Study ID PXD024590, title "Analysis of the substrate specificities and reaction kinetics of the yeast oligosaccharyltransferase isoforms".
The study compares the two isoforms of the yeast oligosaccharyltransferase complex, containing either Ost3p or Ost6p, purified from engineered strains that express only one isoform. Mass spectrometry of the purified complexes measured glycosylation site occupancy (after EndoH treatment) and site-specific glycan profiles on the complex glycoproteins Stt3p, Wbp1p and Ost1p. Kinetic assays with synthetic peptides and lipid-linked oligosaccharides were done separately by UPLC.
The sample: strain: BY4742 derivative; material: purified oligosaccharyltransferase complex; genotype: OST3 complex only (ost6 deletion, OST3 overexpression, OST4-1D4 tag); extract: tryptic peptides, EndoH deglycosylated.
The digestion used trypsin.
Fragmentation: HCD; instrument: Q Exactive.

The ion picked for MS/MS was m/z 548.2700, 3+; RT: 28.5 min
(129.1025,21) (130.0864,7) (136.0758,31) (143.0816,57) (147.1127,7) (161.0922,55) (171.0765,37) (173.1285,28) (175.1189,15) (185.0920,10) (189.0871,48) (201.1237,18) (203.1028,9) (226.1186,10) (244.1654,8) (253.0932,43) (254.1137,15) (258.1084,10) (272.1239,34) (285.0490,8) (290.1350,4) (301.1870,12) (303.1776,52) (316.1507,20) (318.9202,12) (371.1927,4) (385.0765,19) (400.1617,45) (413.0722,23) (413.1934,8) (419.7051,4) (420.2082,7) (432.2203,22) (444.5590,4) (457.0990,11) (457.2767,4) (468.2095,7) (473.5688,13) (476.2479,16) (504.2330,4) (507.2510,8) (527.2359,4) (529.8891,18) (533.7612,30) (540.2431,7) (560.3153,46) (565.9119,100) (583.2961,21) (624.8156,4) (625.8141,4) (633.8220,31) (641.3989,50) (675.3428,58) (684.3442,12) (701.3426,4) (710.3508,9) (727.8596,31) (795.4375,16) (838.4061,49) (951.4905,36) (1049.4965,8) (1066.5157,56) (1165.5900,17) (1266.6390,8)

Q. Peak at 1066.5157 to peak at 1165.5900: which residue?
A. A difference of 99.0743 is observed; it matches valine (V), residue mass 99.0684.

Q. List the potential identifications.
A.
- STSTTVDLYDKEQR [near certain]

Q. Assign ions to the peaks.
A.
mz,ion
136.08,imm(Y)
161.09,a2
171.08,b2-H2O
173.13,int(TV-CO)
175.12,y1
185.09,int(TT-H2O)
189.09,b2
201.12,int(TV)
203.10,int(TT)
258.11,b3-H2O
272.12,int(TST-H2O)
290.14,int(TST)
303.18,y2
316.15,int(TVD)
419.71,y6++
432.22,y3
476.25,y7++
533.76,y8++
560.32,y4
583.30,y9++
624.82,y10-H2O++
633.82,y10++
675.34,y5
684.34,y11++
727.86,y12++
838.41,y6
951.49,y7
1049.50,y8-NH3
1066.52,y8
1165.59,y9
1266.64,y10

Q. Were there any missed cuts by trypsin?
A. 1 (after K11).